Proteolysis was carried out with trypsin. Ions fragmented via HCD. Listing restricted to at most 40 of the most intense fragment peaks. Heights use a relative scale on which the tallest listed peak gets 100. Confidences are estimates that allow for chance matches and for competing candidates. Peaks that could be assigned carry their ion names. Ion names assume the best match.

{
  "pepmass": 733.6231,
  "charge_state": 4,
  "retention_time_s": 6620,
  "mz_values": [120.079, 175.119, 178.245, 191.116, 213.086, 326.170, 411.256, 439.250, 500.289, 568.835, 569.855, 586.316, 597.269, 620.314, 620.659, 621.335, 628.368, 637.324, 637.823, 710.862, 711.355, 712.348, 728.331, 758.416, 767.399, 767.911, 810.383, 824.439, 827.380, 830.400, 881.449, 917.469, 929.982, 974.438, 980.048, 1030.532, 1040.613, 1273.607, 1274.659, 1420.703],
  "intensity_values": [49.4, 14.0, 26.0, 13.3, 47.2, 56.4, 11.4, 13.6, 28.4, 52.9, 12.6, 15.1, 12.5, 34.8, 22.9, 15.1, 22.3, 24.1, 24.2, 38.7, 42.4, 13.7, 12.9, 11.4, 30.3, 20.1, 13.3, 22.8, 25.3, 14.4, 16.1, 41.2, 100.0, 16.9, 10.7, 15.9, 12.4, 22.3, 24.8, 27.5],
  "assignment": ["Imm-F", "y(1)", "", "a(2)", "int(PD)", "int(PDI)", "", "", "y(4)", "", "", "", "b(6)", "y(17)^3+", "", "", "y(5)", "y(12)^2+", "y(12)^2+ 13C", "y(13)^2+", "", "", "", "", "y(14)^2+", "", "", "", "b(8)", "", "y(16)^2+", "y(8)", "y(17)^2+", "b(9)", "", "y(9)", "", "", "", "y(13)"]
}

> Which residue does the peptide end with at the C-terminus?
It is arginine (R).

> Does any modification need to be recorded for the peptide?
Modifications to report: none.

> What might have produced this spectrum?
1) FASAGYMVFVPDILFGDAISSDKPIDR (prob. 99%)